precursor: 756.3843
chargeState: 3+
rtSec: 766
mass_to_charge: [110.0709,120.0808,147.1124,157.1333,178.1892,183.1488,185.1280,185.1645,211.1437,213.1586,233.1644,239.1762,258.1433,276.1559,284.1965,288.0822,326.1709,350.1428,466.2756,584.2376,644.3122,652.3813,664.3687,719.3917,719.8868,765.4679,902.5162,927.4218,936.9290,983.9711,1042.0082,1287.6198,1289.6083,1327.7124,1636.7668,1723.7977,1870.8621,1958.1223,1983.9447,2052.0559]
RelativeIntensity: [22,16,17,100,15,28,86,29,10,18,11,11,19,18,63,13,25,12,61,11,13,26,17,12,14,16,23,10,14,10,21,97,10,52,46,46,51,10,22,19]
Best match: AIVLFSPDHPGLENMEQIEK 0.90
Mods: none
Theoretical neutral mass: 2266.1304 Da
Observed mass: 2266.131 Da
Residues whose order the peaks leave open: A1-I2, P7-H9, P10-I18
Fragment annotation:
| m/z | ion |
|---|---|
| 157.1333 | a2 |
| 1287.6198 | y11 |
| 185.1280 | b2 |
| 284.1965 | b3 |
| 1870.8621 | y16 |
| 1636.7668 | y14 |
| 1723.7977 | y15 |
| 185.1645 | int(IV-CO) |
| 1983.9447 | y17 |
| 110.0709 | H immonium |
| 1042.0082 | y18(2+) |
| 258.1433 | y2-H2O |
| 213.1586 | int(IV) |
| 276.1559 | y2 |
| 147.1124 | y1 |
| 120.0808 | F immonium |
| 644.3122 | y11(2+) |
| 350.1428 | int(PDH) |
| 983.9711 | y17-NH3(2+) |
| 927.4218 | y16-NH3(2+) |

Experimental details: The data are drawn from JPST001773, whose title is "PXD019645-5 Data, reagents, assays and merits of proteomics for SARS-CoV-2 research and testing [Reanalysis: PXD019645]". The proteins had been digested by trypsin. Acquired on Orbitrap Fusion Lumos.